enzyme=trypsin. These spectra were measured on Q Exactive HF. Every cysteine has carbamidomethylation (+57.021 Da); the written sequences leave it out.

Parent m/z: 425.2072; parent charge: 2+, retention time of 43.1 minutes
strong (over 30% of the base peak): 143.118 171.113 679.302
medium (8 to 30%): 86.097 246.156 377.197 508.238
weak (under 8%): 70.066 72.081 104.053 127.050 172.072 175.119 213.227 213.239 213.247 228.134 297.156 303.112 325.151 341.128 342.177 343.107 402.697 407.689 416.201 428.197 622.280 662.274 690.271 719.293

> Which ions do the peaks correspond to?
143.118 = a2; 679.302 = y6; 171.113 = b2; 86.097 = imm(L/I); 377.197 = y3; 508.238 = y4; 246.156 = y2; 622.280 = y5; 175.119 = y1; 416.201 = prec-H2O++; 228.134 = b3; 662.274 = y6-NH3; 172.072 = internal GN; 104.053 = imm(M); 325.151 = b4-NH3; 303.112 = internal GNM; 342.177 = b4

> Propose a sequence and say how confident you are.
GLGNMMAR
Conf.: 99%

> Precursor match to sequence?
m/z calculated: 425.2071. Resulting error: +0.2 ppm.